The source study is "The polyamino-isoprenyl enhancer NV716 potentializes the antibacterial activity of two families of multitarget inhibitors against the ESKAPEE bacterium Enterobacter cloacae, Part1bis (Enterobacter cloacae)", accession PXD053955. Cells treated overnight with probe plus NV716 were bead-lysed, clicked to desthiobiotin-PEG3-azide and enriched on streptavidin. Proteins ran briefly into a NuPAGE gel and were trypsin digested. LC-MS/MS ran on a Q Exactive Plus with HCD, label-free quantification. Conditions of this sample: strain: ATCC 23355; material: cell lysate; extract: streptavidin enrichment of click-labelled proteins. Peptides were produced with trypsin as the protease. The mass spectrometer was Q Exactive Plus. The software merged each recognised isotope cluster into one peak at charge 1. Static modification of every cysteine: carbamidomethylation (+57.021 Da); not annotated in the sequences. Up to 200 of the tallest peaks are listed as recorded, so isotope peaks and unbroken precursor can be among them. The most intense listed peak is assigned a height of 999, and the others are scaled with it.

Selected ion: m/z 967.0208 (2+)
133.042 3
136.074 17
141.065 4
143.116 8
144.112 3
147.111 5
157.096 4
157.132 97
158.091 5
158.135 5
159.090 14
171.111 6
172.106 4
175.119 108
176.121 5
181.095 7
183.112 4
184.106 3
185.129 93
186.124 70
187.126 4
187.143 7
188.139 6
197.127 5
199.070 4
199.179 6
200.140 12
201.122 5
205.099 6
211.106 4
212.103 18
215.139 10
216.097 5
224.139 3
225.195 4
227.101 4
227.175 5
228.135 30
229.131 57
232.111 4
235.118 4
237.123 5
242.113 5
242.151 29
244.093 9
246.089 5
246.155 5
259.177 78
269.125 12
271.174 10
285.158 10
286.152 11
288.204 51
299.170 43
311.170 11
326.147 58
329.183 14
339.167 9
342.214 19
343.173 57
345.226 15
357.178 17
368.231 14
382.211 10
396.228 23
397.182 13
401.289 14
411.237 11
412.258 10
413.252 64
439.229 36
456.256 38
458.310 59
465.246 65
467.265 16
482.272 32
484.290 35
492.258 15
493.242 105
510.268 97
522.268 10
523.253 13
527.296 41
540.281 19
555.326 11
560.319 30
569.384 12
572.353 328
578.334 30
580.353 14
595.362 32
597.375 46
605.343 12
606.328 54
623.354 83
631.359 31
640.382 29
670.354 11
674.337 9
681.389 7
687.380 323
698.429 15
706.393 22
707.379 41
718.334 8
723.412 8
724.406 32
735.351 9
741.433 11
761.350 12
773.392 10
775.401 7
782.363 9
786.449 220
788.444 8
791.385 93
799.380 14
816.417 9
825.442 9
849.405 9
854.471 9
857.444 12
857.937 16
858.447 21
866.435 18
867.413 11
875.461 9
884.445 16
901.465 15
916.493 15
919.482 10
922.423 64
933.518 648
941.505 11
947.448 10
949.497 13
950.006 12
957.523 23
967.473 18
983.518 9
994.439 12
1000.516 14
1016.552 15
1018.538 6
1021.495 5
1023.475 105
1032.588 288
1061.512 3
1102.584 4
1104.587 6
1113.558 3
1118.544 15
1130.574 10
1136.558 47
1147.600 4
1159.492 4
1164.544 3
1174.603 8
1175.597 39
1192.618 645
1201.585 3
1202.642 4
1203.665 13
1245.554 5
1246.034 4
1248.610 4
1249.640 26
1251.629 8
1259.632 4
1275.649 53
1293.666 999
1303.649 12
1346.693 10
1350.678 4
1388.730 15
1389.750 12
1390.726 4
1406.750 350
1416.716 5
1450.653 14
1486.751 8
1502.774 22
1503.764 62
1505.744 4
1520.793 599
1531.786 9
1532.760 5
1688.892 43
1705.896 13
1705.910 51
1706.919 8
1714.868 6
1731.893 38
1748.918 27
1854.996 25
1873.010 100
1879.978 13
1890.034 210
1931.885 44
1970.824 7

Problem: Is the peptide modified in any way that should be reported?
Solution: Yes, the following: carbamylation on K4.

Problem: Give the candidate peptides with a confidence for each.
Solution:
  AIGK[Carbamyl]NLTCVFVDNGLLR (high, 90%)

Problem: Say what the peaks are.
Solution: y1 +R at 175.119 | y2 +L at 288.204 | y3 +L at 401.289 | y4 +G at 458.310 | y5 +N at 572.353 | y6 +D at 687.380 | y7 +V at 786.449 | y8 +F at 933.518 | y8++ at 467.265 | y9 +V at 1032.588 | y10 +C at 1192.618 | y11 +T at 1293.666 | y12 +L at 1406.750 | y13 +N at 1520.793 | y15 +GK[Carbamyl] at 1748.918 | b2 +AI at 185.129 | b3 +G at 242.151 | b4 +K[Carbamyl] at 413.252 | b5 +N at 527.296 | b6 +L at 640.382 | b7 +T at 741.433 | b8 +C at 901.465 | b10 +VF at 1147.600 | b14 at 1532.760 | y1-NH3 at 158.091 | y2-NH3 at 271.174 | y5-NH3 at 555.326 | y6-NH3 at 670.354 | y8-NH3 at 916.493 | y10-H2O at 1174.603 | y10-NH3 at 1175.597 | y11-H2O at 1275.649 | y12-H2O at 1388.730 | y13-H2O at 1502.774 | y13-NH3 at 1503.764 | y15-NH3 at 1731.893 | b3-H2O at 224.139 | b4-NH3 at 396.228 | b5-NH3 at 510.268 | b6-NH3 at 623.354 | b7-H2O at 723.412 | b7-NH3 at 724.406 | b9-NH3++ at 492.258 | b10-NH3 at 1130.574 | a2 at 157.132 | IG-CO internal at 143.116 | IG internal at 171.111 | LT-CO internal at 187.143 | LT-H2O internal at 197.127 | LL-CO internal at 199.179 | NL-CO internal at 200.140 | LT internal at 215.139 | LL internal at 227.175 | NL internal at 228.135 | GK[Carbamyl] internal at 229.131 | NGL internal at 285.158 | K[Carbamyl]N internal at 286.152 | NLT-H2O internal at 311.170 | NLT internal at 329.183 | IGK[Carbamyl] internal at 342.214 | GK[Carbamyl]N internal at 343.173 | IGK[Carbamyl]N internal at 456.256 | imm(C(cam)) at 133.042 | a2 isotope at 158.135 | y1 isotope at 176.121 | y12-H2O isotope at 1389.750